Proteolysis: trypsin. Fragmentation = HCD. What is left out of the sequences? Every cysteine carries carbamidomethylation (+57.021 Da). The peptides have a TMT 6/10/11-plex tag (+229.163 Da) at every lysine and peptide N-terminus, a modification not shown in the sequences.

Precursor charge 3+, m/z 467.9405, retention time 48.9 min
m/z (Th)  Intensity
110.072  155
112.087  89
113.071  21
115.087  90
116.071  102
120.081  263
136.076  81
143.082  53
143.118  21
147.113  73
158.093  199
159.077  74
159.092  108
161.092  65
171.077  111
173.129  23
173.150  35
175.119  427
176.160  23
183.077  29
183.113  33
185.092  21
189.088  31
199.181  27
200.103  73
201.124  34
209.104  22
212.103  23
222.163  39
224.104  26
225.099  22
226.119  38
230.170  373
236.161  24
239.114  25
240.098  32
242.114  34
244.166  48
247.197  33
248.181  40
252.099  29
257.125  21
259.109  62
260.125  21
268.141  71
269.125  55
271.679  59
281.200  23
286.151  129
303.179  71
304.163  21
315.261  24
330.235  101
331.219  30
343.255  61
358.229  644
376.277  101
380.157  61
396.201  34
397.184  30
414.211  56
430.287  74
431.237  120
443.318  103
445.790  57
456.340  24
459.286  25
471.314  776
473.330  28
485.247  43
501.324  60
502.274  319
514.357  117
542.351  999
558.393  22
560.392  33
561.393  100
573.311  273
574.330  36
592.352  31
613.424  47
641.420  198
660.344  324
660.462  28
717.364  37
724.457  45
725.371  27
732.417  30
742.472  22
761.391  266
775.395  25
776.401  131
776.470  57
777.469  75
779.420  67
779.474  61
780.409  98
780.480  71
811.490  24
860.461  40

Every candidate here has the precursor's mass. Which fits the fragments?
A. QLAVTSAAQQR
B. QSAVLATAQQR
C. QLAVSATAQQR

Answer: A
Tally of matched b and y ions: 13 for A, 5 for B and 10 for C.

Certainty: 99%
Identified fragments: 112.087 [immonium R-NH3] | 115.087 [internal-AA-CO] | 143.082 [internal-AA] | 158.093 [y1-NH3] | 159.077 [internal-SA] | 161.092 [internal-TS-CO] | 171.077 [internal-TS-H2O] | 173.129 [internal-VT-CO] | 175.119 [y1] | 183.113 [internal-VT-H2O] | 189.088 [internal-TS] | 200.103 [internal-AQ] | 201.124 [internal-VT] | 230.170 [tag ion] | 242.114 [internal-TSA-H2O] | 257.125 [internal-QQ] | 260.125 [internal-TSA] | 286.151 [y2-NH3] | 303.179 [y2] | 330.235 [a1] | 358.229 [b1] | 414.211 [y3-NH3] | 431.237 [y3] | 443.318 [a2] | 471.314 [b2] | 485.247 [y4-NH3] | 502.274 [y4] | 514.357 [a3] | 542.351 [b3] | 573.311 [y5] | 613.424 [a4] | 641.420 [b4] | 660.344 [y6] | 724.457 [b5-H2O] | 742.472 [b5] | 761.391 [y7] | 811.490 [b6-H2O] | 860.461 [y8]